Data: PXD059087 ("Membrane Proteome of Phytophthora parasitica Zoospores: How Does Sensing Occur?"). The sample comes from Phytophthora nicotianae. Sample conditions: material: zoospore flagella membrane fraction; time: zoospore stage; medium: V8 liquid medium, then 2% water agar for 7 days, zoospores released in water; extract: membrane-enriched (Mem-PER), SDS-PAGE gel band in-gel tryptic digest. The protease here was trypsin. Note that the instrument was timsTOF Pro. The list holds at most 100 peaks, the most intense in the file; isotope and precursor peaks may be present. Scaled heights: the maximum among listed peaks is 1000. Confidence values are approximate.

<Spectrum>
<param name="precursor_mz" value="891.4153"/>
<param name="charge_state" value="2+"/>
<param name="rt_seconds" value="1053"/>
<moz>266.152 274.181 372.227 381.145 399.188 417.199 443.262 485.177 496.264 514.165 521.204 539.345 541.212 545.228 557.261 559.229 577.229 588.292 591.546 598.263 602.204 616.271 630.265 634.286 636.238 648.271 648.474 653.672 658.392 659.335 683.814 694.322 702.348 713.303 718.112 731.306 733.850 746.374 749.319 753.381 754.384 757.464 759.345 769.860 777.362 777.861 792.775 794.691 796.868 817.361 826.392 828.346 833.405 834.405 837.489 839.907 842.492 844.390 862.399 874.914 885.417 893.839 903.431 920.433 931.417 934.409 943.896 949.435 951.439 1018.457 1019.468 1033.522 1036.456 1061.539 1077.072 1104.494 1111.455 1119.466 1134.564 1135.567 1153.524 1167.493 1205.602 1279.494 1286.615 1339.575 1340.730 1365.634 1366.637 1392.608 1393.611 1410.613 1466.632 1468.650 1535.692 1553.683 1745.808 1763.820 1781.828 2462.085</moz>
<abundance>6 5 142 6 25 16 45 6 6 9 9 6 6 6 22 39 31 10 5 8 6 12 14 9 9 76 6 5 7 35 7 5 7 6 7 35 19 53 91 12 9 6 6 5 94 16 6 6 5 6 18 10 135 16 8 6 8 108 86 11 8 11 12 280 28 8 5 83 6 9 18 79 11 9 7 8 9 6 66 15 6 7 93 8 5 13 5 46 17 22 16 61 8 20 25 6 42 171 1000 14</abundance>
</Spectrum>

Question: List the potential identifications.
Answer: DISTC[Carbamidomethyl]ATLSSSDTAPQK, probability 99%

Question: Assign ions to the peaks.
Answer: 372.227 y3; 443.262 y4; 659.335 y6; 746.374 y7; 833.405 y8; 920.433 y9; 1033.522 y10; 1134.564 y11; 1205.602 y12; 1365.634 y13; 733.850 y14^2; 777.362 y15^2; 417.199 b4; 577.229 b5; 648.271 b6; 749.319 b7; 862.399 b8; 949.435 b9; 1036.456 b10; 1339.575 b13; 1410.613 b14; 1535.692 y15-18; 399.188 b4-18; 559.229 b5-18; 630.265 b6-18; 731.306 b7-18; 844.390 b8-18; 931.417 b9-18; 1018.457 b10-18; 1392.608 b14-18; 834.405 a8; 1781.828 prec; 777.861 y15^2 13C; 1135.567 y11 13C; 1366.637 y13 13C; 1393.611 b14-18 13C

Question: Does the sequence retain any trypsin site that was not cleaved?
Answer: Zero.

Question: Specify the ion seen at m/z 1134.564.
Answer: Peak m/z 1134.564 -> y11: the last 11 residues (TLSSSDTAPQK), charge 1+.

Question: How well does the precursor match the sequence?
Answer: The calculated m/z comes out at 891.4147, for an error of +0.6 ppm.